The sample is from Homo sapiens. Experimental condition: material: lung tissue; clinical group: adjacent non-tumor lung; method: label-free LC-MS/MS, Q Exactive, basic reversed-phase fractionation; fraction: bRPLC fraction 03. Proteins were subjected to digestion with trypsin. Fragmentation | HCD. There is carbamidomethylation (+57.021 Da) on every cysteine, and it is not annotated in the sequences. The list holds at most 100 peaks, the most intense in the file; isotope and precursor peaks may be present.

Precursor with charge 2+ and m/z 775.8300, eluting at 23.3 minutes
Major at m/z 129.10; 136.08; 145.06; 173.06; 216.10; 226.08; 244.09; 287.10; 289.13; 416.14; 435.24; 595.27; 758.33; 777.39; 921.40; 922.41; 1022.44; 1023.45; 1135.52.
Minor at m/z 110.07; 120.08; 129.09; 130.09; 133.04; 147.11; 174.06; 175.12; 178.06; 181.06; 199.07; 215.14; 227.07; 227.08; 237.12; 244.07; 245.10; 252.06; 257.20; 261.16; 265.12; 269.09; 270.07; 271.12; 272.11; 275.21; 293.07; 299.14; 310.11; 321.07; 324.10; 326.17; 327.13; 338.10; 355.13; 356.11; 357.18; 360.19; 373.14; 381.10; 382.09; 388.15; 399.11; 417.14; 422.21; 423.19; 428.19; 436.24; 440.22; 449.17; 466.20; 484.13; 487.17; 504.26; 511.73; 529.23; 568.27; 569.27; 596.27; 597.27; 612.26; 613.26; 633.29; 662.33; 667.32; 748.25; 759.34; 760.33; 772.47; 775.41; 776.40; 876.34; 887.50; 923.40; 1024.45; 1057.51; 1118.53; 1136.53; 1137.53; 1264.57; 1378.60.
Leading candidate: [Carbamyl]-ENELTYYCCKK
Conf.: 0.90
Formula: C65H99N17O23S2
Precursor error: -5.6 ppm
Measured neutral mass: 1549.645 Da
Residues whose order the peaks leave open: none
Interpreted peaks: y1 = 147.11, y2 = 275.21, y3 = 435.24, y4 = 595.27, y5 = 758.33, y6 = 921.40, y7 = 1022.44, y7 2+ = 511.73, y8 = 1135.52, y8 2+ = 568.27, y9 = 1264.57, b1 = 173.06, b2 = 287.10, b3 = 416.14, y1-H2O = 129.10, y1-NH3 = 130.09, y2-H2O = 257.20, b2-H2O = 269.09, b2-NH3 = 270.07, b3-NH3 = 399.11, b5-H2O = 612.26, a1 = 145.06, a3 = 388.15, internal LT = 215.14, internal NE-CO = 216.10, internal NE-H2O = 226.08, internal TY-CO = 237.12, internal NE = 244.09, internal TY = 265.12, internal CK = 289.13, internal CC-CO = 293.07, internal YY-CO = 299.14, internal CC = 321.07, internal YC = 324.10, internal YY = 327.13, internal NEL = 357.18, internal CCK = 449.17, internal YCC = 484.13, internal YYC = 487.17, imm(C(cam)) = 133.04, imm(Y) = 136.08, b1 iso1 = 174.06, internal NE-H2O iso1 = 227.08, internal NE iso1 = 245.10, b3 iso1 = 417.14, y3 iso1 = 436.24, y4 iso1 = 596.27, y5 iso1 = 759.34, y7 iso1 = 1023.45, y7 iso2 = 1024.45, y8 iso1 = 1136.53, y8 iso2 = 1137.53